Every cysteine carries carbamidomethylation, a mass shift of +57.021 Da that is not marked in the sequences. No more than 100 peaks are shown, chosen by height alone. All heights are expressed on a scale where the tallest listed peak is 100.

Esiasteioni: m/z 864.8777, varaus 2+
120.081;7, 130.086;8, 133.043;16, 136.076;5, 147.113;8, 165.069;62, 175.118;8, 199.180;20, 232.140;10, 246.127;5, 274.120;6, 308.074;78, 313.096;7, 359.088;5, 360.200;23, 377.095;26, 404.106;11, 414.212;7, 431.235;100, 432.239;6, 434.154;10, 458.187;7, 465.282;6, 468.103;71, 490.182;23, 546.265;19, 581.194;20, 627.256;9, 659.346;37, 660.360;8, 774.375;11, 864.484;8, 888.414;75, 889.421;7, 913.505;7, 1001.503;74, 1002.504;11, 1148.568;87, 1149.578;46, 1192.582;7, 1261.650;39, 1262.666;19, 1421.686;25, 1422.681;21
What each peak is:
y1 +R 175.118
y2 +G 232.140
y4 +GA 360.200
y5 +A 431.235
y6 +D 546.265
y7 +L 659.346
y8 +D 774.375
y9 +N 888.414
y10 +I 1001.503
y11 +F 1148.568
y12 +L 1261.650
y13 +C 1421.686
b2 +M(+15.99)C 308.074
b3 +C 468.103
b4 +L 581.194
y5-NH3 414.212
b3-CH4SO 404.106
internal CL-CO 246.127
internal CL 274.120
internal CCL 434.154
internal NDLD 458.187
immonium F 120.081
immonium C(cam) 133.043
y5 isotope 432.239
y9 isotope 889.421
y10 isotope 1002.504
y11 isotope 1149.578
y13 isotope 1422.681
Call: M(+15.99)CCLFINDLDAGAGR, 99%
Calculated mass: 1727.7429 Da
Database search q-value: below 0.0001

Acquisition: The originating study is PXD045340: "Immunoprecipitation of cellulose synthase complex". Biological source: Arabidopsis thaliana. Recorded for this sample: material: seedlings; genotype: expressing LTi6b-GFP; treatment: control bait LTi6b-GFP; time: 10 days old; extract: GFP-Trap immunoprecipitation, on-bead trypsin digest. The peptides result from digestion with trypsin. Instrument = Q Exactive; fragmentation = HCD.